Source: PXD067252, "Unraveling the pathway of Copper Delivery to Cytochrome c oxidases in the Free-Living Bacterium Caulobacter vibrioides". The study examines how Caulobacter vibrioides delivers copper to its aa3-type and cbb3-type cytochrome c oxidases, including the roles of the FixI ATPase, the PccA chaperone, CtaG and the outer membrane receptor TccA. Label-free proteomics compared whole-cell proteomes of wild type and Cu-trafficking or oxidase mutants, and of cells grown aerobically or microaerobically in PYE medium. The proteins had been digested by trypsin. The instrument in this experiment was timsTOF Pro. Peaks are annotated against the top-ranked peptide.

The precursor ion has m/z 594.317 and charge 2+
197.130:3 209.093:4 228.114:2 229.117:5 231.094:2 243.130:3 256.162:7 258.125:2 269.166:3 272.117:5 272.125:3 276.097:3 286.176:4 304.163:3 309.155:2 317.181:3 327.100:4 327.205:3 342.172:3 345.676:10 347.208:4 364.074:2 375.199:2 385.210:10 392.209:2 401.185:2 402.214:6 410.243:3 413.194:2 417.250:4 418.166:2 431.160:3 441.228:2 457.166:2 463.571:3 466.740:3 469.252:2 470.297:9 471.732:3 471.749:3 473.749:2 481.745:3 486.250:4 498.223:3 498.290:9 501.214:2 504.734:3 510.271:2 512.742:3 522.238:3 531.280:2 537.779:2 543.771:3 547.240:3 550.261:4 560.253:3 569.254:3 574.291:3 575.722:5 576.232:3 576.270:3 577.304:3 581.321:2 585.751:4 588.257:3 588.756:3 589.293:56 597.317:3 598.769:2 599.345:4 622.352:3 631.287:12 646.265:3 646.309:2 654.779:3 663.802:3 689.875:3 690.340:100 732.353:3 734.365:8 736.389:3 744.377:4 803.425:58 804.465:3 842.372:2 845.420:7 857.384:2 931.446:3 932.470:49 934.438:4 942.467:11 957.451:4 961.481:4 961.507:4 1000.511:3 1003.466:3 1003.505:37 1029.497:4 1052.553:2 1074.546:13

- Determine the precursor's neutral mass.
  It is 1186.619 Da, since (m/z − 1.00728) × 2 gives that value.

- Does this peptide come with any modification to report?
  No modifications to list.

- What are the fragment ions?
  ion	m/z
y_6	690.340
y_7	803.425
y_5	589.293
y_8	932.470
y_9	1003.505
y_10	1074.546
b_4	385.210
y_6 2+	345.676
a_5	470.297
b_5	498.290
b_3	256.162
y_7 2+	402.214
int. DL	229.117
y_3	417.250
b_6	599.345
int. AAE	272.125
y_8 2+	466.740
y_2	304.163
y_10 2+	537.779
b_6-H2O	581.321

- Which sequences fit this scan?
  LAAELTGDLER
Posterior probability: 99%
Could also be: n/a

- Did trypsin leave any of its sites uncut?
  It has none.

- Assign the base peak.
  m/z 690.340: y_6, the last 6 residues (TGDLER), charge 1+.

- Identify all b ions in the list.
  b3, b4, b5 and b6.